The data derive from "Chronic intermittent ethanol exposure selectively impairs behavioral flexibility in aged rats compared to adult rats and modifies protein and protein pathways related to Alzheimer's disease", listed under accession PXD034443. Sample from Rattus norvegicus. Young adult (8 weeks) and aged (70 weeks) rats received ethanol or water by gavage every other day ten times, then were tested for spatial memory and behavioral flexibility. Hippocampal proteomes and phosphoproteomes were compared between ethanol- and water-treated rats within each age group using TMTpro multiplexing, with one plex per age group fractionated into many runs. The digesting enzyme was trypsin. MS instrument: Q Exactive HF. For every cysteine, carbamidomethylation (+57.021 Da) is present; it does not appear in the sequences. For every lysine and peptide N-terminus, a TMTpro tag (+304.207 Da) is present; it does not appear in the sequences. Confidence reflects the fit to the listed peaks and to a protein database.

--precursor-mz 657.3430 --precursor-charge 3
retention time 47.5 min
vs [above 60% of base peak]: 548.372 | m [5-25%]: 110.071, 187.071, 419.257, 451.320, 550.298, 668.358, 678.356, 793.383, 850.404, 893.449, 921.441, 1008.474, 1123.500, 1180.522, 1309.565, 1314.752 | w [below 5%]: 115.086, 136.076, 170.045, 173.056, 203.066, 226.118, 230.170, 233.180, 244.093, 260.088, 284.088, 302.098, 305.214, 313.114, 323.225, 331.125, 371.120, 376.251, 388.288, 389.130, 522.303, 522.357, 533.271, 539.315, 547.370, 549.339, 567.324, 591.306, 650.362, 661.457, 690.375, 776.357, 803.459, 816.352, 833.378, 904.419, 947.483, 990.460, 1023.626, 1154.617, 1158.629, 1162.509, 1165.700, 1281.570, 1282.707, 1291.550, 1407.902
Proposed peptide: NMQDGASDGEIPK, high, 99%
Formula: C70[13C]14H138N18[15N]4O29S
Taxon: Rattus norvegicus
Stretches of unproven order: none
Peak labels: 451.320 y1, 548.372 y2, 661.457 y3, 419.257 b1, 550.298 b2, 678.356 b3, 793.383 b4, 850.404 b5, 921.441 b6, 1008.474 b7, 1123.500 b8, 1180.522 b9, 1309.565 b10, 533.271 b2-NH3, 776.357 b4-NH3, 833.378 b5-NH3, 904.419 b6-NH3, 990.460 b7-H2O, 1162.509 b9-H2O, 1291.550 b10-H2O, 522.303 a2, 650.362 a3, 893.449 a6, 1281.570 a10, 173.056 int. DG, 187.071 int. GE, 203.066 int. SD, 244.093 int. QD, 260.088 int. SDG, 284.088 int. DGE-H2O, 302.098 int. DGE, 331.125 int. DGAS, 389.130 int. SDGE, 305.214 intact tag